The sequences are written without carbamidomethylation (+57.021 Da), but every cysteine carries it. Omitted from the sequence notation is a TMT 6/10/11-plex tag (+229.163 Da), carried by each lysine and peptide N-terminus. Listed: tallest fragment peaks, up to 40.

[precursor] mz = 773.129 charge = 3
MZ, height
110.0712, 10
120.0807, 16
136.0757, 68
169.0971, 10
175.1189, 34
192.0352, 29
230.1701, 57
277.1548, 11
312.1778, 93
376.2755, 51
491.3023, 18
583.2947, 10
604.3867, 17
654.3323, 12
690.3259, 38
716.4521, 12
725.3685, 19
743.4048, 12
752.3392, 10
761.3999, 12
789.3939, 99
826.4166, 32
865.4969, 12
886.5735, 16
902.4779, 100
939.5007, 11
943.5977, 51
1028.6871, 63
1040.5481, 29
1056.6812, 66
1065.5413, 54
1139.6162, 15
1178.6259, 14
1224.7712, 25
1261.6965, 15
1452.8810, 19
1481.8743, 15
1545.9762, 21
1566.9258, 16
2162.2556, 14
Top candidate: GLKEGIPALDNFLDK [0.99]
Mods: only the fixed ones | Molecular formula: C98[13C]12H180N21[15N]3O29 | Intensity explained: 36% | Cleavages seen: 9 of 14 | Protein's organism: Homo sapiens | Precursor neutral mass: 2316.365 Da
Peaks accounted for:
  120.0807 F immonium
  230.1701 intact tag
  376.2755 y1
  491.3023 y2
  604.3867 y3
  865.4969 y5
  886.5735 b4
  943.5977 b5
  1028.6871 a6
  1056.6812 b6
  1224.7712 b8
  1261.6965 y9
  1452.8810 b10
  1566.9258 b11

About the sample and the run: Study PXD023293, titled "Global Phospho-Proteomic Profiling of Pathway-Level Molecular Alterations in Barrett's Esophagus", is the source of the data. Source species: Homo sapiens. Sample conditions: material: esophageal biopsy; multiplexed: Barrett's esophagus, paired adjacent normal and non-Barrett's control biopsies. Peptides were generated by digestion with trypsin. Run on Q Exactive HF-X. The software merged each recognised isotope cluster into one peak at charge 1.